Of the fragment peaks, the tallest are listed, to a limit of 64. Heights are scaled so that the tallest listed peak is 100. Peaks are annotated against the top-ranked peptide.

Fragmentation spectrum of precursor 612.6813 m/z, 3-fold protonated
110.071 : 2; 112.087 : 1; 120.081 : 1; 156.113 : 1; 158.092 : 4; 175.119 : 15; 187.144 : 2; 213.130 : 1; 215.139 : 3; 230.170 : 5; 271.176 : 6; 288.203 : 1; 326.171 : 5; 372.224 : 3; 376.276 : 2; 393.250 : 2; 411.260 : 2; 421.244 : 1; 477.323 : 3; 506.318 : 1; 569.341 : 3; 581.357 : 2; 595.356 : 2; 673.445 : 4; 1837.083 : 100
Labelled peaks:
376.276 → y1
477.323 → y2
673.445 → y4
120.081 → Imm-F
230.170 → tag ion
Candidate sequences:
1. DSQK[+229.1629]NFVDPVTK[+229.1629] (confidence 70%)

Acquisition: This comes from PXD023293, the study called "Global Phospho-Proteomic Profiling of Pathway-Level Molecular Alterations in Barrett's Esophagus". Source species: Homo sapiens. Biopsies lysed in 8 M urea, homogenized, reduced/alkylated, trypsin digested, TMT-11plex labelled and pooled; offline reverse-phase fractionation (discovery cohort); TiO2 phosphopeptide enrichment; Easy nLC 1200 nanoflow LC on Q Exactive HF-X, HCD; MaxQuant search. Conditions of this sample: material: esophageal biopsy; multiplexed: Barrett's esophagus, paired adjacent normal and non-Barrett's control biopsies. Cleaved with trypsin. MS used: Q Exactive HF-X. Peaks come from MaxQuant's processed lists, in which most multiply charged fragments are given as 1+.